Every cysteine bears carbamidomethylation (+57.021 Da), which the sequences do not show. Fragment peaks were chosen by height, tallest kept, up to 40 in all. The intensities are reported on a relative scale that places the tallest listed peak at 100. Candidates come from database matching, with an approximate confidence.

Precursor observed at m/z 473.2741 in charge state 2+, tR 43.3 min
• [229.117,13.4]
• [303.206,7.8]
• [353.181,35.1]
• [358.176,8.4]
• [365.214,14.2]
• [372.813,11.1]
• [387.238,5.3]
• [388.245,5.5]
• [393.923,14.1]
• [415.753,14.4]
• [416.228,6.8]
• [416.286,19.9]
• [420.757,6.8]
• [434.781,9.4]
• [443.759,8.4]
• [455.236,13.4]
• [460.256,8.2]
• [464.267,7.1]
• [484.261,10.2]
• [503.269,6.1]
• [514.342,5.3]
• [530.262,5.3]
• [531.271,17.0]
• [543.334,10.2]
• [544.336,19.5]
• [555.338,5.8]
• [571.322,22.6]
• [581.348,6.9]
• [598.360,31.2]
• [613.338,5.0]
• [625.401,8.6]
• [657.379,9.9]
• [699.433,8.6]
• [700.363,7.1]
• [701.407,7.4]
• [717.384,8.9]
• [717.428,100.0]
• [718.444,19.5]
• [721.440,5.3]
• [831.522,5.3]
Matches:
1. DLFT(-h2o)ALGVK	85%
Elemental formula: C45H72N10O12
Theoretical neutral mass: 944.5331 Da
Mass error: +0.6 ppm
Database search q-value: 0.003
Protein: NADH-quinone oxidoreductase (nuoG, A0A0H3C8S6)
Position in protein: 326-334
Species: Caulobacter vibrioides
Matched peaks: b2 (229.12), y3 (303.21), b3-H2O (358.18), y8++ (415.75), y4 (416.29), precursor-H2O++ (464.27), b5 (530.26), b7 (700.36), y7 (717.43)

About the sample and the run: The origin of the sample is Caulobacter vibrioides NA1000. Conditions of this sample: strain: NA1000; material: whole cells. Proteins were cut into peptides with trypsin. Instrument | timsTOF Pro.